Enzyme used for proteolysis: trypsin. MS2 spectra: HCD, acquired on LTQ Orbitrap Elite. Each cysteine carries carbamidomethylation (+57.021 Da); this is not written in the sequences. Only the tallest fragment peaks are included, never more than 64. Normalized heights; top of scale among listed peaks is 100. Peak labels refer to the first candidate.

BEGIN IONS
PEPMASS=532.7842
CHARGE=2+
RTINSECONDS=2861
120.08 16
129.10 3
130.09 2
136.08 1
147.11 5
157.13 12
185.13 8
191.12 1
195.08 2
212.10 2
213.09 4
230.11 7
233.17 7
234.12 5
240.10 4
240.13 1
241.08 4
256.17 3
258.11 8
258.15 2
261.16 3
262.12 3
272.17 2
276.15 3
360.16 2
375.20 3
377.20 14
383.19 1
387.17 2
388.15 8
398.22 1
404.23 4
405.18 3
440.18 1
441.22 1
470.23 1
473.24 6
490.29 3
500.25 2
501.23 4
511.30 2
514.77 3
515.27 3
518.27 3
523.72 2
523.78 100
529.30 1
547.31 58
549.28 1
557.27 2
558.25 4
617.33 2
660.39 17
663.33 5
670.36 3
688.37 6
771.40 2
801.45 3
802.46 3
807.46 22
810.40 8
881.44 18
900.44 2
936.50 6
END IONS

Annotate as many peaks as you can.
ion	m/z
y1	147.11
y2	276.15
y3	377.20
y4	490.29
y5	547.31
y6	660.39
y7	807.46
y7(2+)	404.23
y8	936.50
b2	258.11
b3	405.18
b4	518.27
b6	688.37
y1-H2O	129.10
y1-NH3	130.09
y2-H2O	258.15
y5-H2O	529.30
b2-H2O	240.10
b2-NH3	241.08
b3-H2O	387.17
b3-NH3	388.15
b4-H2O	500.25
b4-NH3	501.23
b5-H2O	557.27
b5-NH3	558.25
b6-H2O	670.36
b7-H2O	771.40
b8-H2O	900.44
a2	230.11
precursor-H2O(2+)	523.78
internal FI-CO	233.17
internal FI	261.16
imm F	120.08

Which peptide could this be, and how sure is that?
QEFIGITEK
Chance of being right: 99%
Probable second peptide in the scan: ALAFNSISDK, 2+, precursor 533.28. Ions: b2 185.13, b3 256.17, y5 549.28, y6 663.33, y7 810.40, y8 881.44